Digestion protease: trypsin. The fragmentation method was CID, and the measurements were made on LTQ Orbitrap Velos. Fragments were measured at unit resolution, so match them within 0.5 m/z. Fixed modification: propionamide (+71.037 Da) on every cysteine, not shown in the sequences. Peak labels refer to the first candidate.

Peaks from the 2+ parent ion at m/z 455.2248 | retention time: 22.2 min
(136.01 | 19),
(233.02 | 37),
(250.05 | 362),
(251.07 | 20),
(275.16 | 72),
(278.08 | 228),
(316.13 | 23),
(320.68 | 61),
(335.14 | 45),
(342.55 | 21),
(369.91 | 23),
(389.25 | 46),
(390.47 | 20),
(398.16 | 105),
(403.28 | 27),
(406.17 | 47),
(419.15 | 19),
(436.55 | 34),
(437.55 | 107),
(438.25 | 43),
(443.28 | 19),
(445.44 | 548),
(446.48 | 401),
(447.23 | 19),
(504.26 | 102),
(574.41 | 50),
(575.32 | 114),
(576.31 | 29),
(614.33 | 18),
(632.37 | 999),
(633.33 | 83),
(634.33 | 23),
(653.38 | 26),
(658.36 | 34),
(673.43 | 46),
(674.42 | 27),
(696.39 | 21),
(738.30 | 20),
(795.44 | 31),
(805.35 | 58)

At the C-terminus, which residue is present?
R, that is, arginine.

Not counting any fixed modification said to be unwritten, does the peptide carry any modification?
Nope.

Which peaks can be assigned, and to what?
389.25 y3 +TLR | 504.26 y4 +D | 575.32 y5 +A | 632.37 y6 +G | 795.44 y7 +Y | 398.16 y7++ | 278.08 b2 +NY | 335.14 b3 +G | 406.17 b4 +A | 614.33 y6-H2O | 250.05 a2 | 136.01 imm. Y | 576.31 y5 M+1 | 633.33 y6 M+1

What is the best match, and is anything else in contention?
NYGADTLR, probability 0.99

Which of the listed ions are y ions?
y3, y4, y5, y6 and y7.

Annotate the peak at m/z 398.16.
m/z: 398.16 | Ion: y7++ | Description: the last 7 residues (YGADTLR), charge 2+

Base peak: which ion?
The annotation at m/z 632.37 is y6, which stands for the last 6 residues (GADTLR), charge 1+.

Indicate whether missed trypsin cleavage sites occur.
The peptide contains none.